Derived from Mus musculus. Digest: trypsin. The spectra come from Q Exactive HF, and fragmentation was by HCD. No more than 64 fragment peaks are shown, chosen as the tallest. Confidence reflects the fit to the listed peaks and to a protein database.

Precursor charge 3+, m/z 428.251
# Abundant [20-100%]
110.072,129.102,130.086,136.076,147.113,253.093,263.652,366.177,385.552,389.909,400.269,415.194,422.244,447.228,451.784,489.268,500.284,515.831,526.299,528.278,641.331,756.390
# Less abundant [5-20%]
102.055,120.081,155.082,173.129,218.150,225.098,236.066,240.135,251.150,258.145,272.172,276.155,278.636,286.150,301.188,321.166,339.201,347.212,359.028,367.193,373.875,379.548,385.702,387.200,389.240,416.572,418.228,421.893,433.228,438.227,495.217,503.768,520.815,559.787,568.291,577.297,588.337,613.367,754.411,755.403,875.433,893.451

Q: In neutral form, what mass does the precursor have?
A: A neutral mass of 1281.731 Da follows from (m/z − 1.00728) × 3.

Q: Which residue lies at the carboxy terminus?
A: The residue is lysine (K).

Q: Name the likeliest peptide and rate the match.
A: DHFRLTIPRK, 0.99

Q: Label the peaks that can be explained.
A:
110.072: immonium H
129.102: y1-H2O+
147.113: y1+
515.831: y8++
130.086: y1-NH3+
253.093: b2+
389.909: y9+++
400.269: y3+
422.244: p-H2O+++
225.098: a2+
120.081: immonium F
385.702: b6++
278.636: b4++
Another precursor seems to contribute: REELLDHLEK [z=3] - y2+ 276.155, b2+ 286.150, y3+ 389.240, b3+ 415.194, y4+ 526.299, b4+ 528.278, y5+ 641.331, y6+ 754.411, b6+ 756.390, b7+ 893.451